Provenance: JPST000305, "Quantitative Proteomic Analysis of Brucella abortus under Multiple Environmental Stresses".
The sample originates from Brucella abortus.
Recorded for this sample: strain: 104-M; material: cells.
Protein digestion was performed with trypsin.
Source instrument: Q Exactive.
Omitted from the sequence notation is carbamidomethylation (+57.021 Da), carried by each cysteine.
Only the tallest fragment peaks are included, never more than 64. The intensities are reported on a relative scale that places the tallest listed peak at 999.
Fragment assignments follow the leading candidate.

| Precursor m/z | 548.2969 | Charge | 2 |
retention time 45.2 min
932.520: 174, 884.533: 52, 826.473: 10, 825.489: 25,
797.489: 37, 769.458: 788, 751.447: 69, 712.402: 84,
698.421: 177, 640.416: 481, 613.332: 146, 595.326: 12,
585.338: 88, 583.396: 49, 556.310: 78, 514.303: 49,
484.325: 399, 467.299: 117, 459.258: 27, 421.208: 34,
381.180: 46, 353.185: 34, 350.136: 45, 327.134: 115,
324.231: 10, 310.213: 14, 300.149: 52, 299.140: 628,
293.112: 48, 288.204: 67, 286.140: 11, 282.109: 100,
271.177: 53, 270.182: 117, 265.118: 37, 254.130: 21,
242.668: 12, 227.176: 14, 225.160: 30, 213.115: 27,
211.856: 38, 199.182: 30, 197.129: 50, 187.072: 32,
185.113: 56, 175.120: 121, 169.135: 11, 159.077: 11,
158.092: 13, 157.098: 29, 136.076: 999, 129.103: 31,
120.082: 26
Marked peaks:
* 175.120 = y1
* 288.204 = y2
* 484.325 = y4
* 242.668 = y4^2
* 583.396 = y5
* 640.416 = y6
* 769.458 = y7
* 932.520 = y8
* 327.134 = b2
* 158.092 = y1-NH3
* 271.177 = y2-NH3
* 467.299 = y4-NH3
* 751.447 = y7-H2O
* 299.140 = a2
* 159.077 = int EG-CO
* 169.135 = int VP-CO
* 187.072 = int EG
* 197.129 = int VP
* 265.118 = int YE-CO
* 286.140 = int EGV
* 293.112 = int YE
* 310.213 = int PVI
* 350.136 = int YEG
* 136.076 = Y immonium
Possible sequences:
- YYEGVPVIR	confident
Modifications: none; Molecular formula: C52H78N12O14; Calculated mass: 1094.5760 Da; Intensity explained: 75%; From protein: Small ribosomal subunit protein uS8 (rpsH, Q57CS2); Organism: Brucella abortus; Precursor neutral mass: 1094.579 Da; Stretches of unproven order: P6-V7
Probable co-eluting peptide: GVLLVGPPGTGK, 2+, precursor 547.83. Ions: b2 157.098, b3 270.182, y5 459.258, y6 556.310, y7 613.332, y8 712.402, y9 825.489